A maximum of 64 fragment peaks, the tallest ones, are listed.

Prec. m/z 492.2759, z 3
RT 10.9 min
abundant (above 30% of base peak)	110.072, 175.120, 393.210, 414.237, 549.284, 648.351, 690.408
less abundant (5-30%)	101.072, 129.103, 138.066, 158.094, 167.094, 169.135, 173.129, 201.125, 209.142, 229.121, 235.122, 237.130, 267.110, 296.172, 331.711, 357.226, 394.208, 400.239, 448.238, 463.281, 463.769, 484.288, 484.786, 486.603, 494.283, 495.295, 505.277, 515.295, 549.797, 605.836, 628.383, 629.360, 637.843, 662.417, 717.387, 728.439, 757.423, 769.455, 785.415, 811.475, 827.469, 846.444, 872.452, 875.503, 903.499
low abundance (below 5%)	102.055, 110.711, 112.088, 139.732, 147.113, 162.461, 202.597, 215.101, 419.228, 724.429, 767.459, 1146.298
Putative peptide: SIRHPVHVTMAAR (0.99)
Calculated monoisotopic mass: 1473.7987 Da
Error: +4.9 ppm
Explained intensity: 61%
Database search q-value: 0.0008
Protein match: Probable transaldolase (tal, A0A1M6KCQ2)
Order not shown by the fragments: S1-I2, M10-A12
Marked peaks:
- 110.072: immonium H
- 112.088: immonium R-NH3
- 158.094: y(1)-NH3+
- 173.129: a(2)+
- 175.120: y(1)+
- 201.125: b(2)+
- 235.122: internal-HP
- 296.172: b(5)++
- 357.226: b(3)+
- 393.210: y(7)++
- 414.237: b(7)++
- 448.238: y(4)+
- 463.769: b(8)++
- 486.603: parent-NH3+++
- 494.283: b(4)+
- 549.284: y(5)+
- 637.843: y(11)++
- 648.351: y(6)+
- 662.417: a(6)+
- 690.408: b(6)+
- 785.415: y(7)+
- 827.469: b(7)+

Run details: organism=Desulfofundulus sp. TPOSR. Conditions of this sample: strain: TPOSR (DSM 110707); genome: GCF_011393055.1; material: cells; treatment: lactate (20 mM) as electron donor; time: mid-exponential phase. The proteins underwent trypsin digestion. Setup: Orbitrap Exploris 480, HCD.